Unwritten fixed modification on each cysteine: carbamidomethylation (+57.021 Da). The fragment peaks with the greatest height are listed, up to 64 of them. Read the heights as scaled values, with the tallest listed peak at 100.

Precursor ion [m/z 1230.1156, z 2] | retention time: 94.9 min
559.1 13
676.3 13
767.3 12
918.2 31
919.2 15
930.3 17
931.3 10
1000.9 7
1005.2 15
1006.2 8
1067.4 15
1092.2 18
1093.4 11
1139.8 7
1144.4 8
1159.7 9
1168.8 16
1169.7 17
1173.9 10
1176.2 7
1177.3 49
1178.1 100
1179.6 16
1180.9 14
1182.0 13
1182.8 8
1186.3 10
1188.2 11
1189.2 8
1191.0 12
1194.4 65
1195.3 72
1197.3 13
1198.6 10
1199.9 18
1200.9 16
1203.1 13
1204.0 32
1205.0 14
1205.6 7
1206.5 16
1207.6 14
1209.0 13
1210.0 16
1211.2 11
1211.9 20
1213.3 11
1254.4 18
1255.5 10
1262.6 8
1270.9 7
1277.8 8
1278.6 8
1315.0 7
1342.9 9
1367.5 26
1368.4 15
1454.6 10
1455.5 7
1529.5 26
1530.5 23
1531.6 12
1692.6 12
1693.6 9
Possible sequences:
  [Gln->pyro-Glu]-QVLALCVYPNLLSSPDFPEDAK, probability 90%
Elemental formula: C112H171N25O35S; Precursor error: +3.1 ppm; Bonds covered: 7 of 21; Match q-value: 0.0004
Peak labels: 918.2 (y8); 1529.5 (y14); 1367.5 (b12); 1530.5 (y14 M+1); 1254.4 (b11); 1092.2 (y10); 930.3 (b8); 1005.2 (y9); 1368.4 (b12 M+1); 919.2 (y8 M+1); 559.1 (y5); 767.3 (b7); 1692.6 (y15); 1093.4 (y10 M+1); 1255.5 (b11 M+1); 931.3 (b8 M+1); 1454.6 (b13); 1693.6 (y15 M+1); 1006.2 (y9 M+1); 1455.5 (b13 M+1)

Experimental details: Experimental condition: material: liver. Cleavage enzyme: trypsin. Which fragmentation method? CID. Low-resolution MS/MS; allow 0.5 m/z on fragment masses.